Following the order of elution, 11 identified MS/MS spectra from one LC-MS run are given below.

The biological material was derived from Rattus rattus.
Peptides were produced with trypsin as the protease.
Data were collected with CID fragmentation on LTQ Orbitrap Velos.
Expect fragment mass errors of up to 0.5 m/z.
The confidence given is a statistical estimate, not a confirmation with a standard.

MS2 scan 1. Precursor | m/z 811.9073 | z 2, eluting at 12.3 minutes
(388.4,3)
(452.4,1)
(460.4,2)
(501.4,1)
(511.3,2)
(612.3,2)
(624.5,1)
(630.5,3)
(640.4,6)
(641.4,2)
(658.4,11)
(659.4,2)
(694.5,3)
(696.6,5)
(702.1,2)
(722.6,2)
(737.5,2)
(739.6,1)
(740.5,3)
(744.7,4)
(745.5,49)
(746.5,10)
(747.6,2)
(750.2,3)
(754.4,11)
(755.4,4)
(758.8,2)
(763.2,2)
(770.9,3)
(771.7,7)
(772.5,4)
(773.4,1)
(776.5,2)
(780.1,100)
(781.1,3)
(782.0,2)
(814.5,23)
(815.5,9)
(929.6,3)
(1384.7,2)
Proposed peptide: (+304.21)-M(+15.99)LEDPQERER 90%
Mods: an iTRAQ 8-plex tag on the N-terminus and oxidation on M1
Mass error: -2.2 ppm
Neutral mass: 1621.800 Da
Peak assignments: 814.5 y(6), 815.5 y(6) M+1, 694.5 b(3), 929.6 y(7), 460.4 y(3), 452.4 b(1)

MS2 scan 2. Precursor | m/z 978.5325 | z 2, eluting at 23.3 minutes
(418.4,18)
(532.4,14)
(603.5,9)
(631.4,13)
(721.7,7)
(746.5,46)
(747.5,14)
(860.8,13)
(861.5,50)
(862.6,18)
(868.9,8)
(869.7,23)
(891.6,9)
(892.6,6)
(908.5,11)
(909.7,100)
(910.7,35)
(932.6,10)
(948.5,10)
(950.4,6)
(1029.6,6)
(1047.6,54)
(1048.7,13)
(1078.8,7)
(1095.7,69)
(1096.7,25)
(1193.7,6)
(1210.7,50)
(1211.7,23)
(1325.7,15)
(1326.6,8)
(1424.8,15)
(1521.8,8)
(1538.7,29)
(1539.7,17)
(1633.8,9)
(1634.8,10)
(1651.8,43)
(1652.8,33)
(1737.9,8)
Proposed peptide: (+304.21)-LNVDDADSTK(+304.21)NR 99%
Mods: an iTRAQ 8-plex tag on the N-terminus and an iTRAQ 8-plex tag on K10
Mass error: -1.5 ppm
Protein match: Secretogranin-3 (Scg3, P47868)
Neutral mass: 1955.050 Da
Peak assignments: 909.7 y(5), 1095.7 y(7), 1047.6 b(7), 1210.7 y(8), 861.5 b(5), 746.5 b(4), 910.7 y(5) M+1, 1538.7 y(11), 1096.7 y(7) M+1, 1211.7 y(8) M+1, 418.4 b(1), 862.6 b(5) M+1, 1539.7 y(11) M+1, 1325.7 y(9), 1424.8 y(10), 532.4 b(2), 747.5 b(4) M+1, 1048.7 b(7) M+1, 631.4 b(3), 932.6 b(6), 603.5 a(3), 891.6 y(5)-H2O or b(11)++, 1521.8 y(11)-NH3, 1326.6 y(9) M+1, 1078.8 y(7)-NH3, 721.7 y(3), 1029.6 b(7)-H2O, 1193.7 y(8)-NH3

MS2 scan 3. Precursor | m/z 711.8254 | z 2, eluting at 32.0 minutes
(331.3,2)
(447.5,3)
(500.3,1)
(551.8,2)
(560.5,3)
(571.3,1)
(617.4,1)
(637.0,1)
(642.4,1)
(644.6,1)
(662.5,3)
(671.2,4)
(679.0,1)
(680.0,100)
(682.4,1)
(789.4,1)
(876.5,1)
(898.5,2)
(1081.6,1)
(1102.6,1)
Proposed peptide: (+42.01)-M(+15.99)NPESFAAGERR 90%
Mods: acetylation on the N-terminus and oxidation on M1
Mass error: +0.3 ppm
Protein match: O-phosphoseryl-tRNA(Sec) selenium transferase (Sepsecs, A6IJH3)
Neutral mass: 1421.636 Da
Peak assignments: 447.5 y(8)++, 560.5 y(10)++, 331.3 y(2)

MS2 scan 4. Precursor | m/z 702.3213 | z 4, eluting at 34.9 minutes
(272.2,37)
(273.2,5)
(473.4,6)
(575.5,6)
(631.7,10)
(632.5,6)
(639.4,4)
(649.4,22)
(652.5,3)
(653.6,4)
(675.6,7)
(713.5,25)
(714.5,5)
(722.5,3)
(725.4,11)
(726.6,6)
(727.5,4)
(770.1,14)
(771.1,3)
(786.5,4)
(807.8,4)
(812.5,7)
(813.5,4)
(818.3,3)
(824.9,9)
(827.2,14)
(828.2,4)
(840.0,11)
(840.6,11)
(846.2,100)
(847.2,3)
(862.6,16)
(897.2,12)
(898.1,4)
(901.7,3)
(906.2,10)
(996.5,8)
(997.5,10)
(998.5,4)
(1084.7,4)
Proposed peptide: (+304.21)-SENSHSNSDYINASPIM(+15.99)DHDPR 99%
Mods: an iTRAQ 8-plex tag on the N-terminus and oxidation on M17
Mass error: -0.2 ppm
Protein match: Receptor-type tyrosine-protein phosphatase N2 (Ptprn2, Q63475)
Neutral mass: 2805.256 Da
Peak assignments: 272.2 y(2), 713.5 b(10)++, 862.6 b(13)++, 770.1 b(11)++, 827.2 b(12)++, 631.7 b(9)++, 906.2 b(14)++, 996.5 y(8), 1084.7 b(17)++, 786.5 y(6), 639.4 y(5), 722.5 b(4)

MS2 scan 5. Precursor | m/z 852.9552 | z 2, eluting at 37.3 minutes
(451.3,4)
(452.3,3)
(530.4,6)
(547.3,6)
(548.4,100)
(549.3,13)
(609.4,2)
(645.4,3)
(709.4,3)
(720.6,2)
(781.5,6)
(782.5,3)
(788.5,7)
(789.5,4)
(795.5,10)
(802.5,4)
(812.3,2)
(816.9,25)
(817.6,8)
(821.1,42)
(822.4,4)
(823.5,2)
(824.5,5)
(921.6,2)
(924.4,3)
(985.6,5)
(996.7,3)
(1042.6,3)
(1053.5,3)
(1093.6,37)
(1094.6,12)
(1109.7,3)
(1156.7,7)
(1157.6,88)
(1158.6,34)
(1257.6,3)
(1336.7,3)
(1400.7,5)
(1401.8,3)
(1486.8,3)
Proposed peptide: (+304.21)-M(+15.99)QELYGDPK(+304.21) 99%
Mods: an iTRAQ 8-plex tag on the N-terminus, oxidation on M1 and an iTRAQ 8-plex tag on K9
Mass error: -3.2 ppm
Protein match: 17S U2 SnRNP complex component HTATSF1 (Htatsf1, A6KSQ2)
Neutral mass: 1703.896 Da
Peak assignments: 548.4 y(2), 1157.6 b(7), 1158.6 b(7) M+1, 549.3 y(2) M+1, 530.4 y(2)-H2O, 985.6 b(5), 822.4 b(4), 451.3 y(1), 645.4 y(3)-H2O, 709.4 b(3), 1042.6 b(6), 996.7 y(6), 823.5 b(4) M+1, 720.6 y(4)

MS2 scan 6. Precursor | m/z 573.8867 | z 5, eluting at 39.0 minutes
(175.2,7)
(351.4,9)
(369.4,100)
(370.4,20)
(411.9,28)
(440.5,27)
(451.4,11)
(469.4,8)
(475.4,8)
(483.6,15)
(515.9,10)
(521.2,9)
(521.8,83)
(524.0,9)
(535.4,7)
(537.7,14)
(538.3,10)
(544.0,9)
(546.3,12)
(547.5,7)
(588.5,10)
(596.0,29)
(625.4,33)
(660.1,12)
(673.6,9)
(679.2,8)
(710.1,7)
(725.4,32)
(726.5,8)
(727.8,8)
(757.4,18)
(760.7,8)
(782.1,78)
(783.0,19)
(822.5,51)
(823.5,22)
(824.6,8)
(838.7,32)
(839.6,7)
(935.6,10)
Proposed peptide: (+304.21)-ERYPSHEDEDLPPRNEIDPPR 99%
Mods: an iTRAQ 8-plex tag on the N-terminus
Mass error: -0.9 ppm
Protein match: Serine/threonine-protein kinase BRSK2 (Brsk2, D3ZML2)
Neutral mass: 2864.397 Da
Peak assignments: 369.4 y(3), 521.8 b(10)+++, 782.1 b(10)++, 725.4 a(3), 838.7 b(11)++, 596.0 y(10)++, 370.4 y(3) M+1, 757.4 b(16)+++, 537.7 b(6)++, 660.1 b(8)++, 935.6 b(13)++, 469.4 b(5)++, 710.1 y(12)++, 175.2 y(1)

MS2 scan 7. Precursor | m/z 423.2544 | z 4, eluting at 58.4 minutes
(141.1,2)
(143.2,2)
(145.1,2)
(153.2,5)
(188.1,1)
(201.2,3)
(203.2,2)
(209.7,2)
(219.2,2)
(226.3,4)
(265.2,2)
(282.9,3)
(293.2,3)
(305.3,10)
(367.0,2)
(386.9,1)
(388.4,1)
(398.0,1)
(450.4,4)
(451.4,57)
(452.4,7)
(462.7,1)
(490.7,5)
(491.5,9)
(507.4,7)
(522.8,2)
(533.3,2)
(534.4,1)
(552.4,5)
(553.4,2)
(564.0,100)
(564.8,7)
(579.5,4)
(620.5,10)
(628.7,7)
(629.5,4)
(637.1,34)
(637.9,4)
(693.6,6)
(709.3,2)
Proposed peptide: (+304.21)-IDLDHDLIK(+304.21) 99%
Mods: an iTRAQ 8-plex tag on the N-terminus and an iTRAQ 8-plex tag on K9
Mass error: -2.2 ppm
Protein match: E3 ubiquitin/ISG15 ligase TRIM25 (Trim25, Q6P7B3)
Neutral mass: 1688.988 Da
Peak assignments: 564.0 b(7)++, 451.4 y(1), 637.1 y(8)++, 620.5 b(8)++, 507.4 b(6)++, 452.4 y(1) M+1, 226.3 y(1)++, 579.5 y(7)++, 282.9 y(2)++, 533.3 b(2)

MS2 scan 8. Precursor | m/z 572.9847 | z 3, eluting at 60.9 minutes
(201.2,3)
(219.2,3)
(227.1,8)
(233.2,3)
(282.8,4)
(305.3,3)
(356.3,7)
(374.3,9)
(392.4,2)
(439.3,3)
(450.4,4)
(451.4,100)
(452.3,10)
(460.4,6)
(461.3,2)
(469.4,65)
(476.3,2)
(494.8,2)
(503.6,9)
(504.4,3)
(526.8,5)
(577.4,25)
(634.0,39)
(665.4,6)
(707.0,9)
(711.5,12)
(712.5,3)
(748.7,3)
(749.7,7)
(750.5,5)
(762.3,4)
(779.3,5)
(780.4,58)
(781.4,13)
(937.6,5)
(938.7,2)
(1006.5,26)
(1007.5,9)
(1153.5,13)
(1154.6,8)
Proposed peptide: (+304.21)-SC(+57.02)LDPEFLK(+304.21) 99%
Mods: an iTRAQ 8-plex tag on the N-terminus, carbamidomethylation on C2 and an iTRAQ 8-plex tag on K9
Mass error: -3.2 ppm
Protein match: Rho guanine nucleotide exchange factor 17 (Arhgef17, A0A0G2JXT9)
Neutral mass: 1715.932 Da
Peak assignments: 451.4 y(1), 469.4 y(5)++, 780.4 b(4), 634.0 b(8)++, 1006.5 b(6), 577.4 b(7)++, 1153.5 b(7), 781.4 b(4) M+1, 711.5 y(3), 452.3 y(1) M+1, 1007.5 b(6) M+1, 503.6 b(6)++, 1154.6 b(7) M+1, 356.3 y(3)++, 460.4 y(5)-H2O++, 665.4 b(3), 937.6 y(5), 526.8 y(6)++, 762.3 b(4)-H2O, 282.8 y(2)++, 712.5 y(3) M+1, 439.3 b(5)++, 494.8 b(6)-H2O++, 392.4 b(1), 938.7 y(5) M+1

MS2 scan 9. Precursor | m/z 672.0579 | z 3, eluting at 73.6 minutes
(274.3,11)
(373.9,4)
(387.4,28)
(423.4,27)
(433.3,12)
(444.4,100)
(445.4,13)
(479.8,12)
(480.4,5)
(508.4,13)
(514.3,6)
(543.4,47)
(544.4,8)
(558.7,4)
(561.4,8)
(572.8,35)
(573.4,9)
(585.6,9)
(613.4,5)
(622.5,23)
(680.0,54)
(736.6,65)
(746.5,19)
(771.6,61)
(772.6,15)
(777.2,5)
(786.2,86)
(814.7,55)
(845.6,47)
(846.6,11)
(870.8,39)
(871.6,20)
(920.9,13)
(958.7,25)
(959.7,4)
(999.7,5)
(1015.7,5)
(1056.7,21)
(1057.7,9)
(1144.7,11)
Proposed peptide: (+304.21)-QQGQVLGEVDLVGIVR 99%
Mods: an iTRAQ 8-plex tag on the N-terminus
Mass error: -0.3 ppm
Neutral mass: 2013.152 Da
Peak assignments: 444.4 y(4), 786.2 b(12)++, 736.6 b(11)++, 771.6 y(7), 814.7 b(13)++, 680.0 b(10)++, 845.6 b(5), 543.4 y(5), 870.8 y(8), 572.8 b(8)++, 387.4 y(3), 423.4 b(5)++, 958.7 b(6), 622.5 b(9)++, 1056.7 y(10), 871.6 y(8) M+1, 746.5 b(4), 772.6 y(7) M+1, 445.4 y(4) M+1, 920.9 b(15)++, 508.4 b(7)++, 433.3 b(1), 274.3 y(2), 846.6 b(5) M+1, 1144.7 b(8), 585.6 y(11)++, 1057.7 y(10) M+1, 561.4 b(2), 999.7 y(9), 1015.7 b(7), 613.4 b(9)-H2O++, 777.2 b(12)-H2O++, 959.7 b(6) M+1, 373.9 b(4)++

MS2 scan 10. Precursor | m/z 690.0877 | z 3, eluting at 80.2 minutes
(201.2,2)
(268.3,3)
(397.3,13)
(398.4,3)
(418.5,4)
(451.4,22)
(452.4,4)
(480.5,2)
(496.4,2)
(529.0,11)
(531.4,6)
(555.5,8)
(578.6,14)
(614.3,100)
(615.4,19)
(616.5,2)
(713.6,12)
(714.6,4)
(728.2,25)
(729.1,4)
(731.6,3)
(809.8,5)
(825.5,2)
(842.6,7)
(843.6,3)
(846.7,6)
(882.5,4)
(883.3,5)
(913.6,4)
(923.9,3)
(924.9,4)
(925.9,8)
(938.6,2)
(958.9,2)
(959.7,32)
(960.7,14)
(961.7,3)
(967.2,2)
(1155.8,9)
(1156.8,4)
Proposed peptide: (+304.21)-IISLDLPVAEVYK(+304.21) 99%
Mods: an iTRAQ 8-plex tag on the N-terminus and an iTRAQ 8-plex tag on K13
Mass error: -1.4 ppm
Protein match: E3 ubiquitin-protein ligase UBR4 (Ubr4, Q2TL32)
Neutral mass: 2067.241 Da
Peak assignments: 614.3 y(2) or b(9)++, 959.7 b(6), 728.2 b(11)++, 451.4 y(1), 578.6 b(8)++, 960.7 b(6) M+1, 713.6 y(3), 529.0 b(7)++, 1155.8 b(8), 555.5 y(7)++, 842.6 y(4), 846.7 b(5), 531.4 b(2), 809.8 b(12)++, 913.6 y(5), 714.6 y(3) M+1, 1156.8 b(8) M+1, 418.5 b(1), 452.4 y(1) M+1, 843.6 y(4) M+1, 731.6 b(4), 480.5 b(6)++, 825.5 y(4)-NH3

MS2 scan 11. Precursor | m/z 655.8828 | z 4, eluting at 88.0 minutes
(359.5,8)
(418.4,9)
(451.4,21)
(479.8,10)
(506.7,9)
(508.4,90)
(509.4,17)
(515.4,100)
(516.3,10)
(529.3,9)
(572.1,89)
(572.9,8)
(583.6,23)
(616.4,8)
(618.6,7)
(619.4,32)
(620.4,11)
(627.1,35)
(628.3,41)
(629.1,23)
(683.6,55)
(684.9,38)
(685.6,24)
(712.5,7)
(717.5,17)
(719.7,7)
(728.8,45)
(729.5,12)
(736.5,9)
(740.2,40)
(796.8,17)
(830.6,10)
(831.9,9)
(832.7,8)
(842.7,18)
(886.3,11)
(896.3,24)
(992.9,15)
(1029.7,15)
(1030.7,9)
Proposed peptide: (+304.21)-LQNGLQALLISDLSNVEGK(+304.21) 99%
Mods: an iTRAQ 8-plex tag on the N-terminus and an iTRAQ 8-plex tag on K19
Mass error: -1.4 ppm
Protein match: Nardilysin (Nrdc, P47245)
Neutral mass: 2619.502 Da
Peak assignments: 515.4 b(7)++, 508.4 y(2), 572.1 b(8)++, 683.6 y(10)++, 728.8 b(11)++, 628.3 b(9)++, 740.2 y(11)++, 684.9 b(10)++, 627.1 y(9)++, 619.4 b(9)-H2O++ or y(3)-H2O, 896.3 y(14)++, 583.6 y(8)++, 451.4 y(1), 842.7 b(13)++, 717.5 b(4), 509.4 y(2) M+1, 796.8 y(12)++, 1029.7 b(7), 992.9 b(16)++, 886.3 b(14)++, 830.6 b(5), 479.8 b(6)++, 736.5 y(4), 418.4 b(1), 1030.7 b(7) M+1, 359.5 b(4)++, 719.7 b(11)-H2O++